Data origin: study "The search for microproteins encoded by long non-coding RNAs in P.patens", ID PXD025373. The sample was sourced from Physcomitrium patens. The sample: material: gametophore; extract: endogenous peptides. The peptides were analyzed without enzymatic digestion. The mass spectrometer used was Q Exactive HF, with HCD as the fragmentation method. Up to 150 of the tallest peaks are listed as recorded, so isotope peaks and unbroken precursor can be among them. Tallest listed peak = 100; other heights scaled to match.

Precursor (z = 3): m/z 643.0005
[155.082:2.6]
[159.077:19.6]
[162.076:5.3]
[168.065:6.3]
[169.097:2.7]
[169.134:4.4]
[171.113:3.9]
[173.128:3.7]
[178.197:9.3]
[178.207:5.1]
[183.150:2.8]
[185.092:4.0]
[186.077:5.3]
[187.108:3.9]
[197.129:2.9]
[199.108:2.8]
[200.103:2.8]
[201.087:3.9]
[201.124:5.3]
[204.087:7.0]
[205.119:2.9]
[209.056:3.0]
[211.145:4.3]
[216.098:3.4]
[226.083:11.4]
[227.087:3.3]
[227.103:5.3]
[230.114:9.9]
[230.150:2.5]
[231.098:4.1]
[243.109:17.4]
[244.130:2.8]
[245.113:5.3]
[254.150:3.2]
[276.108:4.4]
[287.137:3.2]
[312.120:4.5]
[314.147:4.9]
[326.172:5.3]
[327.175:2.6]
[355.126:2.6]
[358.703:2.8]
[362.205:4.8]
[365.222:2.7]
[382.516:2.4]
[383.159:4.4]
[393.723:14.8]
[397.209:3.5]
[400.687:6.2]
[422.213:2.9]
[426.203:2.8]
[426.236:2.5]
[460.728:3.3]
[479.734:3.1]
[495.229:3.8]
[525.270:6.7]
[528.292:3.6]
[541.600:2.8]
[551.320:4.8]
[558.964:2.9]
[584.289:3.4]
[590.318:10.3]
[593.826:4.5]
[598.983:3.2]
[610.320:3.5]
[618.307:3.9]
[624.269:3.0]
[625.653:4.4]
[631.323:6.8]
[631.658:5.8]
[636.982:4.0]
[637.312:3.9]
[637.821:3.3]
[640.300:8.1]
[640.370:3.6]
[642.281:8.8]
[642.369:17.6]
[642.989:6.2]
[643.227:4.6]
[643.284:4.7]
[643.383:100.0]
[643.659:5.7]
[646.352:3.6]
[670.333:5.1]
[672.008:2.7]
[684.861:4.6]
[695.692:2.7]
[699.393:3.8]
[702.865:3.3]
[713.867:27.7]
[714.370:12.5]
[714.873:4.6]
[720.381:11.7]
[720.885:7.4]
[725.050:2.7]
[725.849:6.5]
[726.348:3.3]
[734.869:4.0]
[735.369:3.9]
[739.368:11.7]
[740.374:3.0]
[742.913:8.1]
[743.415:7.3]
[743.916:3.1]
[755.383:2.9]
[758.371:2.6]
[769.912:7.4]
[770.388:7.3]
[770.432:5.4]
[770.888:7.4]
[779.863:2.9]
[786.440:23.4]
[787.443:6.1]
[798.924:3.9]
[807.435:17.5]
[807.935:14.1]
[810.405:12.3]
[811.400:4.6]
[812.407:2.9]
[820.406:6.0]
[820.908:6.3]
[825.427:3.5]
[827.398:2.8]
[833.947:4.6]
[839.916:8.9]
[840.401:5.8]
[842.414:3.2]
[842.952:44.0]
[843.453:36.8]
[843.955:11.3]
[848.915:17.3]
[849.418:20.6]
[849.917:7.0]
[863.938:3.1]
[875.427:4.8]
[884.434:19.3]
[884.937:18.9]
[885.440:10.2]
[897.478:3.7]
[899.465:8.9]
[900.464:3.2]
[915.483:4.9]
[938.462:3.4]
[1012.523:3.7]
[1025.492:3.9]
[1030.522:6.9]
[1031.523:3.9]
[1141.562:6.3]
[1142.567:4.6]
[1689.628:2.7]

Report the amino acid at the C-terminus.
Glutamine, symbol Q.

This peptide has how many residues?
17 amino acid residues.

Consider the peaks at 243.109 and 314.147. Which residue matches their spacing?
Difference 71.038, in line with alanine (A) (residue mass 71.037).

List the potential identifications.
NQAESNRIVEPVTKDVQ, probability 0.99

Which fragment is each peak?
b2-NH3 (226.083), b2-NH3 13C (227.087), b2 (243.109), b3 (314.147), internal-VEP (326.172), internal-VEP 13C (327.175), y7(2+) (393.723), b7(2+) (400.687), y5 (590.318), internal-PVTKDV (640.370), y12(2+) (699.393), y13(2+) (742.913), y13(2+) 13C (743.415), y13(2+) 13C2 (743.916), y7 (786.440), y7 13C (787.443), y14-NH3(2+) (798.924), y14(2+) (807.435), y14(2+) 13C (807.935), y15-H2O(2+) (833.947), y15(2+) (842.952), y15(2+) 13C (843.453), y15(2+) 13C2 (843.955), y8-H2O (897.478), y8 (915.483), b9 (1012.523), b10 (1141.562), b10 13C (1142.567)

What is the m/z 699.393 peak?
Identity of m/z 699.393: y12(2+) - the last 12 residues (NRIVEPVTKDVQ), charge 2+.